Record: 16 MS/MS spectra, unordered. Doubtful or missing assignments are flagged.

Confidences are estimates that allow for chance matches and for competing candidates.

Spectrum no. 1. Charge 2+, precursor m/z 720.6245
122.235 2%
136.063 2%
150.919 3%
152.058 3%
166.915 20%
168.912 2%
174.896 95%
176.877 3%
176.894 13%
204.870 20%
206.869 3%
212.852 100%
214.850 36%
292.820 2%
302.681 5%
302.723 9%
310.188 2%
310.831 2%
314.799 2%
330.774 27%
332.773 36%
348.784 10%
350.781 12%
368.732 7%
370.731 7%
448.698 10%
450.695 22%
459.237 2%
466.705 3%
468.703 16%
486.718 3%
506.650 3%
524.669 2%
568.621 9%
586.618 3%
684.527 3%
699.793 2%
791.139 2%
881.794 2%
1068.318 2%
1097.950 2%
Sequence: none found
Precursor neutral mass: 1439.234 Da

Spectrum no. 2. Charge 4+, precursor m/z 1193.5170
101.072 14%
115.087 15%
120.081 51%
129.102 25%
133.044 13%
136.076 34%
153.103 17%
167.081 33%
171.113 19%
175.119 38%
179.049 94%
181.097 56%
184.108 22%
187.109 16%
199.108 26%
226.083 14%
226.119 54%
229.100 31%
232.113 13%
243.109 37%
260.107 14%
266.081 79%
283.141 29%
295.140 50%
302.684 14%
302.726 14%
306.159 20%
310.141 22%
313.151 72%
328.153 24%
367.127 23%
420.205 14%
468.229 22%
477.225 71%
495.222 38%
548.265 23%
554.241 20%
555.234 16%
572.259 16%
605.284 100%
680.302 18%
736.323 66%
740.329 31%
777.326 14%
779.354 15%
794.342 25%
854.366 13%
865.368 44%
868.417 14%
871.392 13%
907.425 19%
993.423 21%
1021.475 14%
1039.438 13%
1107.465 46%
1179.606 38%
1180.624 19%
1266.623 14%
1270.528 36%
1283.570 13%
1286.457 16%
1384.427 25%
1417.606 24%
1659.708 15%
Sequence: unknown
Precursor neutral mass: 4770.039 Da

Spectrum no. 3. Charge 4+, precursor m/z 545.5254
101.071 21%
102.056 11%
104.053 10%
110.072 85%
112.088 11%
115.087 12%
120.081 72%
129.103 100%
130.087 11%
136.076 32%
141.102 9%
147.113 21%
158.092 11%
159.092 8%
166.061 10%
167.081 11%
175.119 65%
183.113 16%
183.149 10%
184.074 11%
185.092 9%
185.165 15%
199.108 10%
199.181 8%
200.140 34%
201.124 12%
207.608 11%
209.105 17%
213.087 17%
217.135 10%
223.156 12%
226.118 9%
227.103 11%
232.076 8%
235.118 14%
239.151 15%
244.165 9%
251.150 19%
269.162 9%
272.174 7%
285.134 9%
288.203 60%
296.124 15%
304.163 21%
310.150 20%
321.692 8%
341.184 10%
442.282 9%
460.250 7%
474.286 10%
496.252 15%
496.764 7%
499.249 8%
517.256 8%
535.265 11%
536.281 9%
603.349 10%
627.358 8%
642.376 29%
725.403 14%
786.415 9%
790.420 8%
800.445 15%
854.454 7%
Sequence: AHTPQPPFVARPPS(ph)VNDIR
Estimated confidence: 85%
Precursor neutral mass: 2178.072 Da
Order not fixed by the main ion series: A1-H2, P4-Q5, P6-D17
What each peak is:
101.071 21% <Imm-Q>
102.056 11% <unassigned>
104.053 10% <unassigned>
110.072 85% <Imm-H>
112.088 11% <Imm-R-NH3>
115.087 12% <unassigned>
120.081 72% <Imm-F>
129.103 100% <unassigned>
130.087 11% <unassigned>
136.076 32% <unassigned>
141.102 9% <unassigned>
147.113 21% <unassigned>
158.092 11% <y1-NH3>
159.092 8% <unassigned>
166.061 10% <unassigned>
167.081 11% <unassigned>
175.119 65% <y1>
183.113 16% <unassigned>
183.149 10% <unassigned>
184.074 11% <unassigned>
185.092 9% <unassigned>
185.165 15% <unassigned>
199.108 10% <unassigned>
199.181 8% <unassigned>
200.140 34% <unassigned>
201.124 12% <unassigned>
207.608 11% <unassigned>
209.105 17% <b2>
213.087 17% <unassigned>
217.135 10% <unassigned>
223.156 12% <unassigned>
226.118 9% <unassigned>
227.103 11% <unassigned>
232.076 8% <unassigned>
235.118 14% <unassigned>
239.151 15% <unassigned>
244.165 9% <unassigned>
251.150 19% <unassigned>
269.162 9% <unassigned>
272.174 7% <unassigned>
285.134 9% <unassigned>
288.203 60% <y2>
296.124 15% <unassigned>
304.163 21% <unassigned>
310.150 20% <b3>
321.692 8% <unassigned>
341.184 10% <unassigned>
442.282 9% <unassigned>
460.250 7% <unassigned>
474.286 10% <internal FVAR>
496.252 15% <unassigned>
496.764 7% <unassigned>
499.249 8% <unassigned>
517.256 8% <b5-H2O>
535.265 11% <b5>
536.281 9% <unassigned>
603.349 10% <y11-H3PO4 2+>
627.358 8% <unassigned>
642.376 29% <unassigned>
725.403 14% <y13-H3PO4 2+>
786.415 9% <unassigned>
790.420 8% <unassigned>
800.445 15% <unassigned>
854.454 7% <unassigned>

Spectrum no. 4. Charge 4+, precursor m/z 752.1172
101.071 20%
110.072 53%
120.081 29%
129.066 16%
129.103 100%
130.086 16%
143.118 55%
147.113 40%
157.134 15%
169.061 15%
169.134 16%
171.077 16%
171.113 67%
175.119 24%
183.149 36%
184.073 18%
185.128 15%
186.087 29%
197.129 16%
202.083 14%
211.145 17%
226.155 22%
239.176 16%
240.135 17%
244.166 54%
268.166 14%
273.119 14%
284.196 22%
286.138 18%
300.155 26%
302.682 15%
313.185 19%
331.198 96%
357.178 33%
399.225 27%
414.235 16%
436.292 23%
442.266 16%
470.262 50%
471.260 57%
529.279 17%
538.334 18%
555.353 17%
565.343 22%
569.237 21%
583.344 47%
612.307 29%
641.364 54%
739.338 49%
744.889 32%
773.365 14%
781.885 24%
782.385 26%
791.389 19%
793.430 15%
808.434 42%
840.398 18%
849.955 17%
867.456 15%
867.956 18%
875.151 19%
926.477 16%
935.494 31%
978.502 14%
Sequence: unknown
Precursor neutral mass: 3004.440 Da

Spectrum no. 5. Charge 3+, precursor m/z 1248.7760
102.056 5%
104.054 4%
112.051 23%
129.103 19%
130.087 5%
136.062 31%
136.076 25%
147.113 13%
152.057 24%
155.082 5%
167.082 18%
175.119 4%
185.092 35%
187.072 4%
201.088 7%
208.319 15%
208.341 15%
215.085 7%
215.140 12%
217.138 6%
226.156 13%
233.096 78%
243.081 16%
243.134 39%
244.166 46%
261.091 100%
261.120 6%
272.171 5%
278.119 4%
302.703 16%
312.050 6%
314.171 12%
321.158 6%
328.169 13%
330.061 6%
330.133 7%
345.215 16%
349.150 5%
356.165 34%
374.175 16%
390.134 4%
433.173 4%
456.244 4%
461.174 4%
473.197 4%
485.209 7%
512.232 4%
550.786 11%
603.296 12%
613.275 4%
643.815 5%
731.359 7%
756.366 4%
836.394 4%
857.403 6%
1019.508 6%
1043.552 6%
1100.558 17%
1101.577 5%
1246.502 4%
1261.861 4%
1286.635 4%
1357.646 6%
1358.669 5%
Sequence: no reliable match
Precursor neutral mass: 3743.306 Da

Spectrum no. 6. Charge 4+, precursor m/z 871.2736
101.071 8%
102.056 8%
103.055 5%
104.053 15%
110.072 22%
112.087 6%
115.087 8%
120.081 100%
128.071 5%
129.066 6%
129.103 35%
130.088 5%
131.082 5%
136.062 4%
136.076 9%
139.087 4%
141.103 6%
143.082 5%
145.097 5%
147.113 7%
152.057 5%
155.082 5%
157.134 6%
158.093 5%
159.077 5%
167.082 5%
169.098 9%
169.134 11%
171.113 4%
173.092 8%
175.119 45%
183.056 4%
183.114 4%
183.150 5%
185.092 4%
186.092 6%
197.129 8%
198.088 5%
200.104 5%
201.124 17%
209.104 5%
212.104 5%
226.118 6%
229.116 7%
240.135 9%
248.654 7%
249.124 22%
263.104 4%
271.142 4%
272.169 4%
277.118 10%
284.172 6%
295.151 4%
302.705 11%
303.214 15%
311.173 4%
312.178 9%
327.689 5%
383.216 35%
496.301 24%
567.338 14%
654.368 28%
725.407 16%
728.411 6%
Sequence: no confident match
Precursor neutral mass: 3481.065 Da

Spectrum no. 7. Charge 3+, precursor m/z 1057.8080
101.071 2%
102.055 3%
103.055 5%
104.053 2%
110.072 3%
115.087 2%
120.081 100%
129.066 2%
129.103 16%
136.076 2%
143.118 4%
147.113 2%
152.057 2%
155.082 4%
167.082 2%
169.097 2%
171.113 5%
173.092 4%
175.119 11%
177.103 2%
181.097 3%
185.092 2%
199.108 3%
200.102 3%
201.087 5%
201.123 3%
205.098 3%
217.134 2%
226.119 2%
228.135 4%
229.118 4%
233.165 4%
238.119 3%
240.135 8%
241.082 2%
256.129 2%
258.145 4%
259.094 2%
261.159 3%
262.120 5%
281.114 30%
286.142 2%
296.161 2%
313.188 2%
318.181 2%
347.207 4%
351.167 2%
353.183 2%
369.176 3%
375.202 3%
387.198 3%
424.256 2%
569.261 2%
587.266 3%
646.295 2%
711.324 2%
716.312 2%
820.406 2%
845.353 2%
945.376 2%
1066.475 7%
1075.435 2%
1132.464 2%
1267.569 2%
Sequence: SLRPGPSYSNLSGVENENVWADNS(ph)AEGNK
Estimated confidence: 25%
Other candidates: QQPPS(ph)QVHVPPDPS(ph)AVPIPM(ox)TDGKWMR, probability 10%
Precursor neutral mass: 3170.402 Da
What each peak is (first sequence):
101.071 2% <unassigned>
102.055 3% <Imm-E>
103.055 5% <unassigned>
104.053 2% <unassigned>
110.072 3% <unassigned>
115.087 2% <unassigned>
120.081 100% <unassigned>
129.066 2% <unassigned>
129.103 16% <y1-H2O>
136.076 2% <Imm-Y>
143.118 4% <unassigned>
147.113 2% <y1>
152.057 2% <unassigned>
155.082 4% <unassigned>
167.082 2% <unassigned>
169.097 2% <unassigned>
171.113 5% <unassigned>
173.092 4% <unassigned>
175.119 11% <unassigned>
177.103 2% <unassigned>
181.097 3% <unassigned>
185.092 2% <unassigned>
199.108 3% <unassigned>
200.102 3% <unassigned>
201.087 5% <unassigned>
201.123 3% <b2>
205.098 3% <unassigned>
217.134 2% <unassigned>
226.119 2% <unassigned>
228.135 4% <unassigned>
229.118 4% <unassigned>
233.165 4% <unassigned>
238.119 3% <unassigned>
240.135 8% <unassigned>
241.082 2% <unassigned>
256.129 2% <unassigned>
258.145 4% <unassigned>
259.094 2% <unassigned>
261.159 3% <y2>
262.120 5% <unassigned>
281.114 30% <unassigned>
286.142 2% <unassigned>
296.161 2% <b6-NH3 2+>
313.188 2% <unassigned>
318.181 2% <y3>
347.207 4% <unassigned>
351.167 2% <y7-H3PO4 2+>
353.183 2% <unassigned>
369.176 3% <unassigned>
375.202 3% <unassigned>
387.198 3% <unassigned>
424.256 2% <unassigned>
569.261 2% <unassigned>
587.266 3% <unassigned>
646.295 2% <unassigned>
711.324 2% <unassigned>
716.312 2% <unassigned>
820.406 2% <unassigned>
845.353 2% <unassigned>
945.376 2% <unassigned>
1066.475 7% <unassigned>
1075.435 2% <unassigned>
1132.464 2% <unassigned>
1267.569 2% <unassigned>

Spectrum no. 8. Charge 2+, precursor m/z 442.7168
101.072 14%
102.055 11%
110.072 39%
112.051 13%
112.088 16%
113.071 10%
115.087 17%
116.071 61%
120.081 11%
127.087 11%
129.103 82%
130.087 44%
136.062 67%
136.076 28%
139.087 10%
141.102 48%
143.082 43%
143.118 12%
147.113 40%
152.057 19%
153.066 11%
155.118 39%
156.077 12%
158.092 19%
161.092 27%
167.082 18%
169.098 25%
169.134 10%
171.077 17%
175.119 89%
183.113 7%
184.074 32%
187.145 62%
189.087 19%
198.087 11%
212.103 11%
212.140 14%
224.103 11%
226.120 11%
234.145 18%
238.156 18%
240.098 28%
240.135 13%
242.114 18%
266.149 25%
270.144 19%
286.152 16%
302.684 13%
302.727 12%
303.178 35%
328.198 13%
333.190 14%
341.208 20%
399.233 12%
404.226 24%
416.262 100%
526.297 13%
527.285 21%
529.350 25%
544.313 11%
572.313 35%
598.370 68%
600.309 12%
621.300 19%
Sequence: STS(ph)IIQR
Estimated confidence: 85%
Precursor neutral mass: 883.419 Da
Order not fixed by the main ion series: S1-T2
What each peak is:
101.072 14% <Imm-Q>
102.055 11% <unassigned>
110.072 39% <unassigned>
112.051 13% <unassigned>
112.088 16% <Imm-R-NH3>
113.071 10% <unassigned>
115.087 17% <unassigned>
116.071 61% <unassigned>
120.081 11% <unassigned>
127.087 11% <unassigned>
129.103 82% <unassigned>
130.087 44% <unassigned>
136.062 67% <unassigned>
136.076 28% <unassigned>
139.087 10% <unassigned>
141.102 48% <unassigned>
143.082 43% <unassigned>
143.118 12% <unassigned>
147.113 40% <unassigned>
152.057 19% <unassigned>
153.066 11% <unassigned>
155.118 39% <unassigned>
156.077 12% <unassigned>
158.092 19% <y1-NH3>
161.092 27% <a2>
167.082 18% <unassigned>
169.098 25% <unassigned>
169.134 10% <unassigned>
171.077 17% <b2-H2O>
175.119 89% <y1>
183.113 7% <unassigned>
184.074 32% <unassigned>
187.145 62% <unassigned>
189.087 19% <b2>
198.087 11% <unassigned>
212.103 11% <unassigned>
212.140 14% <unassigned>
224.103 11% <unassigned>
226.120 11% <unassigned>
234.145 18% <unassigned>
238.156 18% <unassigned>
240.098 28% <unassigned>
240.135 13% <unassigned>
242.114 18% <unassigned>
266.149 25% <unassigned>
270.144 19% <unassigned>
286.152 16% <y2-NH3>
302.684 13% <unassigned>
302.727 12% <unassigned>
303.178 35% <y2>
328.198 13% <unassigned>
333.190 14% <unassigned>
341.208 20% <unassigned>
399.233 12% <y3-NH3>
404.226 24% <unassigned>
416.262 100% <y3>
526.297 13% <unassigned>
527.285 21% <unassigned>
529.350 25% <y4>
544.313 11% <unassigned>
572.313 35% <unassigned>
598.370 68% <y5-H3PO4>
600.309 12% <unassigned>
621.300 19% <unassigned>

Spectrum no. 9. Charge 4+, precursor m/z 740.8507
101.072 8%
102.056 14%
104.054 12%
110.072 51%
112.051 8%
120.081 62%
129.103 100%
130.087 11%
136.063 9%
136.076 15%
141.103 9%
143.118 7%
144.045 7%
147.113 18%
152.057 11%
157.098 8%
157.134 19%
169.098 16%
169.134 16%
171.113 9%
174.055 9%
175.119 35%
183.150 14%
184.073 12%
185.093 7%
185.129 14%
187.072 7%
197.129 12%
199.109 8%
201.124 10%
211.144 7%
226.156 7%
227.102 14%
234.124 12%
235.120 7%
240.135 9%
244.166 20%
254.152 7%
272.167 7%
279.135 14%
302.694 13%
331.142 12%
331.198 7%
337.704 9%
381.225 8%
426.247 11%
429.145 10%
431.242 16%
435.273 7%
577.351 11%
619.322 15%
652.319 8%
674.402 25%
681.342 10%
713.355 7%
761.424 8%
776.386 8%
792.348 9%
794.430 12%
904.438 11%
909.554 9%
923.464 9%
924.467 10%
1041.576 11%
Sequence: no confident match
Precursor neutral mass: 2959.374 Da

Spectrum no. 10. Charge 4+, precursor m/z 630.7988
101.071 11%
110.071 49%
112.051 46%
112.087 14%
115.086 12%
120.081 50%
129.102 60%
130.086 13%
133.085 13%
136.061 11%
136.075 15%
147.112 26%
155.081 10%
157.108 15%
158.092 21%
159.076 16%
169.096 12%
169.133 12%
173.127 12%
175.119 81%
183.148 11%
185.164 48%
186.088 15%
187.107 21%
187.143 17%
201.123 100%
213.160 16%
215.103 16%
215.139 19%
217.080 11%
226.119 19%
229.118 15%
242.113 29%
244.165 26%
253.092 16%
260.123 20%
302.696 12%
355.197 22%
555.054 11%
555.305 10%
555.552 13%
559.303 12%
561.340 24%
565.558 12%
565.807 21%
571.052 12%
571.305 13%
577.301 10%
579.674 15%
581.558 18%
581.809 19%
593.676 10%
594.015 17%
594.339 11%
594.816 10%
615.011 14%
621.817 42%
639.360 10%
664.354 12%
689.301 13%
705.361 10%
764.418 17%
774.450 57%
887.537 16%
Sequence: no reliable match
Precursor neutral mass: 2519.166 Da

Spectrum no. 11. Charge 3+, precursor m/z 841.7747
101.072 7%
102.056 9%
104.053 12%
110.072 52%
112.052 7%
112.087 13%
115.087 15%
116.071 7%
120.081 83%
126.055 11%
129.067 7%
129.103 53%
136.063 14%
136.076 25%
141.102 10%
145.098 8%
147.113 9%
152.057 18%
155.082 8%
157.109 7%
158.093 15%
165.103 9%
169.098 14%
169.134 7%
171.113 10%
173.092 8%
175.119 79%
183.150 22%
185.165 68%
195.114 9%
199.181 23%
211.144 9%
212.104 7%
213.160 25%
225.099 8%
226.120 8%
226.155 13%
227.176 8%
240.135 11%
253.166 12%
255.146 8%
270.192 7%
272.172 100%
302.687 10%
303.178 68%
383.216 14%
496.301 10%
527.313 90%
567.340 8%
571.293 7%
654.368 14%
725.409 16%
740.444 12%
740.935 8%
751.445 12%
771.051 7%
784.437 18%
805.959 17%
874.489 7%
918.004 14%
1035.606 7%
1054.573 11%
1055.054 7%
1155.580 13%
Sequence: no peptide assigned
Precursor neutral mass: 2522.302 Da

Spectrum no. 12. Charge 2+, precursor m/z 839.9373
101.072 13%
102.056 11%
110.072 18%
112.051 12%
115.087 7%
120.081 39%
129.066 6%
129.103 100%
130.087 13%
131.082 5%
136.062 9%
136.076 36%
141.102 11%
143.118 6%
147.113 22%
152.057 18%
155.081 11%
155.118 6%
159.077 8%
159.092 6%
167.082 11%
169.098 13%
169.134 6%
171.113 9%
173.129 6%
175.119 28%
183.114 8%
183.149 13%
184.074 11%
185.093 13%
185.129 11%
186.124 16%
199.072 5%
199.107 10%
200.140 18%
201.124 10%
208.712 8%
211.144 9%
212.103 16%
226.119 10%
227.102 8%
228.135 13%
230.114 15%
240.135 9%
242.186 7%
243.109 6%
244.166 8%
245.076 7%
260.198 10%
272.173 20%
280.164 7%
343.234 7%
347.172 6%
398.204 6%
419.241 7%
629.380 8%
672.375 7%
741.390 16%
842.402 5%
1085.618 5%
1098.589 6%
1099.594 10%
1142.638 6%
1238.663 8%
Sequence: KITPLS(ph)DEDIQVLK
Estimated confidence: 60%
Precursor neutral mass: 1677.860 Da
What each peak is:
101.072 13% <Imm-Q>
102.056 11% <Imm-E>
110.072 18% <unassigned>
112.051 12% <unassigned>
115.087 7% <unassigned>
120.081 39% <unassigned>
129.066 6% <unassigned>
129.103 100% <y1-H2O>
130.087 13% <y1-NH3>
131.082 5% <unassigned>
136.062 9% <unassigned>
136.076 36% <unassigned>
141.102 11% <unassigned>
143.118 6% <unassigned>
147.113 22% <y1>
152.057 18% <unassigned>
155.081 11% <unassigned>
155.118 6% <unassigned>
159.077 8% <unassigned>
159.092 6% <unassigned>
167.082 11% <unassigned>
169.098 13% <unassigned>
169.134 6% <unassigned>
171.113 9% <unassigned>
173.129 6% <unassigned>
175.119 28% <unassigned>
183.114 8% <unassigned>
183.149 13% <unassigned>
184.074 11% <unassigned>
185.093 13% <unassigned>
185.129 11% <unassigned>
186.124 16% <unassigned>
199.072 5% <unassigned>
199.107 10% <unassigned>
200.140 18% <unassigned>
201.124 10% <unassigned>
208.712 8% <unassigned>
211.144 9% <unassigned>
212.103 16% <unassigned>
226.119 10% <unassigned>
227.102 8% <unassigned>
228.135 13% <unassigned>
230.114 15% <unassigned>
240.135 9% <unassigned>
242.186 7% <b2>
243.109 6% <unassigned>
244.166 8% <unassigned>
245.076 7% <unassigned>
260.198 10% <y2>
272.173 20% <unassigned>
280.164 7% <unassigned>
343.234 7% <b3>
347.172 6% <unassigned>
398.204 6% <unassigned>
419.241 7% <unassigned>
629.380 8% <unassigned>
672.375 7% <unassigned>
741.390 16% <unassigned>
842.402 5% <unassigned>
1085.618 5% <unassigned>
1098.589 6% <unassigned>
1099.594 10% <unassigned>
1142.638 6% <unassigned>
1238.663 8% <y11-H3PO4>

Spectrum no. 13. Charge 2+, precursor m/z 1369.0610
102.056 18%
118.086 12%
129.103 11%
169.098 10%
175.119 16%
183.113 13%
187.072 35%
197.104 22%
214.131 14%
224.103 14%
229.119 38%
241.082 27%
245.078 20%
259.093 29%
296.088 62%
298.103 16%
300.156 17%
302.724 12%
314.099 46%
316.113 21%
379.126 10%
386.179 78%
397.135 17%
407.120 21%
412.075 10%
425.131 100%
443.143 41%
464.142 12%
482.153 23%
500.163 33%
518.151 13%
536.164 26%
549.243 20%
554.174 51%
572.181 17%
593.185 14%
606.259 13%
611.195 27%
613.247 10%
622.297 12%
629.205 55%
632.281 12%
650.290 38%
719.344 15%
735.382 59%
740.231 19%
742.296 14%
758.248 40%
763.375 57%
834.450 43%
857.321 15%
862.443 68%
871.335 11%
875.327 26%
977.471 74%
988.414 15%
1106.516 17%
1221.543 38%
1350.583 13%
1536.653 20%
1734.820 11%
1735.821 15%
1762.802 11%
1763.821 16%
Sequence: unidentified
Precursor neutral mass: 2736.107 Da

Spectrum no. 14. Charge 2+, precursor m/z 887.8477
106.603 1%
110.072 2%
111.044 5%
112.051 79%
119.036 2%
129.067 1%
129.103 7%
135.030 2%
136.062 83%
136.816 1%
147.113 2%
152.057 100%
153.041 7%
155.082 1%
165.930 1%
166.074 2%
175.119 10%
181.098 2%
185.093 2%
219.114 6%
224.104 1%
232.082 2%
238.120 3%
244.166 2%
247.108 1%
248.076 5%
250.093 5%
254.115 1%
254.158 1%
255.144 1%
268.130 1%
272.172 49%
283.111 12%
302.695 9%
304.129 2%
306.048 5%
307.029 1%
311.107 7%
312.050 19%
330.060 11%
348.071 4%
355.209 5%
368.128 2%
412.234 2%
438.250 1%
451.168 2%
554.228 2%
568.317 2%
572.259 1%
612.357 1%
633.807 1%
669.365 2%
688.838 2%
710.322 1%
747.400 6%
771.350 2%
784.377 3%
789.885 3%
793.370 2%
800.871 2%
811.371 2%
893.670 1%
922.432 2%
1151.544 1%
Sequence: unknown
Precursor neutral mass: 1773.681 Da

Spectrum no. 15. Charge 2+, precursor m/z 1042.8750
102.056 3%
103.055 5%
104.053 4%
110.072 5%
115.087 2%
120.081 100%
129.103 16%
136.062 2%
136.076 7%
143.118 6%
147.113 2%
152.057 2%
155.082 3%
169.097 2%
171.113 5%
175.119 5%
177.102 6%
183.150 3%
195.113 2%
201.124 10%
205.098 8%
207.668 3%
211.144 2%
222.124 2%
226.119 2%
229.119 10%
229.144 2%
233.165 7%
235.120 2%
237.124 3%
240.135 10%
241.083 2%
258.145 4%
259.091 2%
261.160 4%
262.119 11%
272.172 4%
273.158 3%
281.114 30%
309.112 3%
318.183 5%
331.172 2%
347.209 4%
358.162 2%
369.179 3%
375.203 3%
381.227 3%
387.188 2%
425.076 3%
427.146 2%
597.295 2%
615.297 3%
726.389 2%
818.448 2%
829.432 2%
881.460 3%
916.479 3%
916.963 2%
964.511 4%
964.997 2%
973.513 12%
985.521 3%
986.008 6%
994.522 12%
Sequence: not identified
Precursor neutral mass: 2083.735 Da

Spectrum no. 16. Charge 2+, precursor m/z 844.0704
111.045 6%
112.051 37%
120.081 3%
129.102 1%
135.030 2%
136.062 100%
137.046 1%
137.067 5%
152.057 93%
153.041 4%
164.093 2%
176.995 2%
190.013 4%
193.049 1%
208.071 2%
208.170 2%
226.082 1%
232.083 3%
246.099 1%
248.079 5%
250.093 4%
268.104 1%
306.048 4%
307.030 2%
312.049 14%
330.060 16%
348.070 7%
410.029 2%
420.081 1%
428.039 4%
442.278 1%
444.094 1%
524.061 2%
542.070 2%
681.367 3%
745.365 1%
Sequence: no reliable match
Precursor neutral mass: 1686.126 Da

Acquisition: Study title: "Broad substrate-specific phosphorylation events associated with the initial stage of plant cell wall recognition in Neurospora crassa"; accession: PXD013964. In terms of species, the sample is from Neurospora crassa. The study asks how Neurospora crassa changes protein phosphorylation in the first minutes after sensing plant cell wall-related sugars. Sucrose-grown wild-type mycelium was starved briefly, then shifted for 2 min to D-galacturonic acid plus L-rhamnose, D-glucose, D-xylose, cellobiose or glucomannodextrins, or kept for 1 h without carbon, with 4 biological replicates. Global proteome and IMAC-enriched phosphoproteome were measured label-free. The protease used was trypsin. Acquisition instrument: Q Exactive.